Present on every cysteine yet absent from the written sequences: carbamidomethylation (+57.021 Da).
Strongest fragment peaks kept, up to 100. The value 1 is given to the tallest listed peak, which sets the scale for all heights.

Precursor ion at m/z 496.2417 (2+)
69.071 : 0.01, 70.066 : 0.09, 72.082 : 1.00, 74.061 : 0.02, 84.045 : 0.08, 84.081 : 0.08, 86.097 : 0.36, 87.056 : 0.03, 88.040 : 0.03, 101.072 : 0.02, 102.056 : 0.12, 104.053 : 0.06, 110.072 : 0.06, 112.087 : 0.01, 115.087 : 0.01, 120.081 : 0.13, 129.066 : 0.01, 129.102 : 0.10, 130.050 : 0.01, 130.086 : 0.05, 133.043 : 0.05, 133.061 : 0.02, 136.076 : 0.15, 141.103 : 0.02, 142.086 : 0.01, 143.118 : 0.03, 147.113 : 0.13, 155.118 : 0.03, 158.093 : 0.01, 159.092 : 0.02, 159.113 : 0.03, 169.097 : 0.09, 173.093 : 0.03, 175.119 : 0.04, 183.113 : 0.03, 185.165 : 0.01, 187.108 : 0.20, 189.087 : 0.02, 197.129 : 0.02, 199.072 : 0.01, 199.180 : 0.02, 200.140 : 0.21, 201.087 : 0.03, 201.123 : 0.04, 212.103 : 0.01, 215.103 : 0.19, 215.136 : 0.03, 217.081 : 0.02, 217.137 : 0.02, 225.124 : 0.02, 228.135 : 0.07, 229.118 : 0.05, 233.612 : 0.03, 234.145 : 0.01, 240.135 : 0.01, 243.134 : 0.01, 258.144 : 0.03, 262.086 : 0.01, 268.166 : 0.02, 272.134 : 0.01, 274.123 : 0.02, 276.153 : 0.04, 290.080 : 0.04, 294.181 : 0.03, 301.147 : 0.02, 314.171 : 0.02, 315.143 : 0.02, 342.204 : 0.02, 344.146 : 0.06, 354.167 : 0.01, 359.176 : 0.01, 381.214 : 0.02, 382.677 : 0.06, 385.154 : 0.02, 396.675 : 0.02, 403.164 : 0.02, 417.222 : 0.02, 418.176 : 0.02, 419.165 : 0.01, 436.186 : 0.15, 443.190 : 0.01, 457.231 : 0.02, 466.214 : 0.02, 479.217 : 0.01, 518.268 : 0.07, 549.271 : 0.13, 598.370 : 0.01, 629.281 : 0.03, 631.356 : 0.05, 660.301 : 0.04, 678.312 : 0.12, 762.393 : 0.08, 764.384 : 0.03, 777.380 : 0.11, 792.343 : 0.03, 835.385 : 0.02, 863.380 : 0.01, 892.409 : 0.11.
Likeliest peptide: VDVEICEK
Est. probability: 99%
Modified residues: only the fixed ones; Precursor mass error: -0.4 ppm
Matched peaks: 72.08 (immonium V); 84.05 (immonium E-H2O); 84.08 (immonium K-NH3); 86.10 (immonium L/I); 88.04 (immonium D); 102.06 (immonium E); 129.10 (y1-H2O); 130.09 (y1-NH3); 133.04 (immonium C(cam)); 147.11 (y1); 187.11 (a2); 201.12 (int VE-CO); 215.10 (b2); 225.12 (int EI-H2O); 229.12 (int VE); 243.13 (int EI); 258.14 (y2-H2O); 262.09 (int CE-CO); 274.12 (int IC); 276.15 (y2); 290.08 (int CE); 314.17 (b3); 342.20 (int VEI); 344.15 (int DVE); 385.15 (int EIC-H2O); 403.16 (int EIC); 418.18 (y3-H2O); 436.19 (y3); 457.23 (int DVEI); 549.27 (y4); 660.30 (y5-H2O); 678.31 (y5); 777.38 (y6); 892.41 (y7)
Further peaks fit a co-eluting peptide: NIMITGANR [z=2] - 175.12 (y1); 228.14 (b2); 359.18 (b3); 417.22 (y4); 518.27 (y5); 631.36 (y6); 762.39 (y7)

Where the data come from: Proteolysis was carried out with trypsin. Fragmentation method: HCD.